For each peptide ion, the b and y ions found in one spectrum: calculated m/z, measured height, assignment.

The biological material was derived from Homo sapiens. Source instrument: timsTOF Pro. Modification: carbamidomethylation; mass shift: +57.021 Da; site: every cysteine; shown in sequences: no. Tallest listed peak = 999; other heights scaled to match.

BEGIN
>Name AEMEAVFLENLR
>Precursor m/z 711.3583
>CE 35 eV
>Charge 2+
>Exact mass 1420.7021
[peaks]
332.1275  566 [b(3)]
644.3726  764 [y(5)]
778.3440  580 [b(7)]
791.4410  404 [y(6)]
890.5094  999 [y(7)]
961.5466  426 [y(8)]
1090.5891  198 [y(9)]
END

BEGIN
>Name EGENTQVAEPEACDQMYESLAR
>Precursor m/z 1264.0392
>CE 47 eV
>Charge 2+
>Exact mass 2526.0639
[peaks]
246.1561  696 [y(2)]
430.1569  475 [b(4)]
575.3148  344 [y(5)]
659.2631  303 [b(6)]
738.3781  896 [y(6)]
758.3315  785 [b(7)]
829.3687  999 [b(8)]
958.4113  572 [b(9)]
997.4772  572 [y(8)]
1255.5437  90 [b(12)]
1569.6672  531 [y(13)]
END

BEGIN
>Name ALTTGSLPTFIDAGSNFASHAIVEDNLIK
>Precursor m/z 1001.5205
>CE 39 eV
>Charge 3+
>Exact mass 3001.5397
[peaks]
531.2773  811 [b(6)]
644.3614  437 [b(7)]
950.9736  598 [y(18)^2]
1007.5156  758 [y(19)^2]
1081.0498  205 [y(20)^2]
1180.1001  936 [y(22)^2]
1238.6740  384 [y(11)]
1308.6688  999 [y(25)^2]
1359.1926  553 [y(26)^2]
END

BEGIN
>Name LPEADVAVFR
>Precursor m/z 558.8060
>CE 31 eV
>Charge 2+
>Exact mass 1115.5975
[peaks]
340.1867  999 [b(3)]
421.2558  538 [y(3)]
492.2929  591 [y(4)]
526.2507  727 [b(5)]
591.3613  698 [y(5)]
625.3192  337 [b(6)]
706.3882  786 [y(6)]
777.4254  544 [y(7)]
906.4680  869 [y(8)]
1003.5208  449 [y(9)]
END

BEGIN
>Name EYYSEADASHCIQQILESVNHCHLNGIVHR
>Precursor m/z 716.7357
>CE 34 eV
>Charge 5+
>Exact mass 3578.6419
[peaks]
293.1132  301 [b(2)]
524.3303  356 [y(4)]
543.2086  194 [b(4)]
581.3518  338 [y(5)]
621.8173  634 [y(10)^2]
678.8387  384 [y(11)^2]
695.3947  426 [y(6)]
713.7827  666 [b(12)^2]
743.2883  333 [b(6)]
771.8890  379 [y(13)^2]
808.4788  342 [y(7)]
836.4103  999 [y(14)^2]
892.9523  615 [y(15)^2]
945.5377  217 [y(8)]
1013.5236  333 [y(17)^2]
1426.5580  157 [b(12)]
END

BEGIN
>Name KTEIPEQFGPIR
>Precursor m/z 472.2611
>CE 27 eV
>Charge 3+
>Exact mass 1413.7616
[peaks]
359.1925  274 [b(3)]
385.2558  118 [y(3)]
442.2773  758 [y(4)]
472.2534  677 [y(8)^2]
472.2766  999 [b(4)]
487.2531  258 [b(8)^2]
589.3456  317 [y(5)]
698.3719  419 [b(6)]
717.4042  338 [y(6)]
826.4305  269 [b(7)]
846.4468  328 [y(7)]
943.4996  252 [y(8)]
END

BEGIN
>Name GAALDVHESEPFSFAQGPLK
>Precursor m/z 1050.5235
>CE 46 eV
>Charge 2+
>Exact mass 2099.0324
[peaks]
357.2496  999 [y(3)]
414.2711  677 [y(4)]
527.2824  459 [b(6)]
542.3297  467 [y(5)]
793.3839  725 [b(8)]
880.4159  717 [b(9)]
1009.4585  612 [b(10)]
1091.5884  403 [y(10)]
1436.7056  338 [y(13)]
1686.7759  274 [b(16)]
END

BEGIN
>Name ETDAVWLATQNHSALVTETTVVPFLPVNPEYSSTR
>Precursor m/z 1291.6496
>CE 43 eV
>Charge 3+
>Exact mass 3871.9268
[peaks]
516.2300  619 [b(5)]
803.4172  719 [y(14)^2]
839.3893  819 [y(7)]
1085.0266  919 [b(20)^2]
1134.5608  100 [b(21)^2]
1149.5535  999 [y(10)]
1184.0950  699 [b(22)^2]
1362.6976  979 [b(25)^2]
END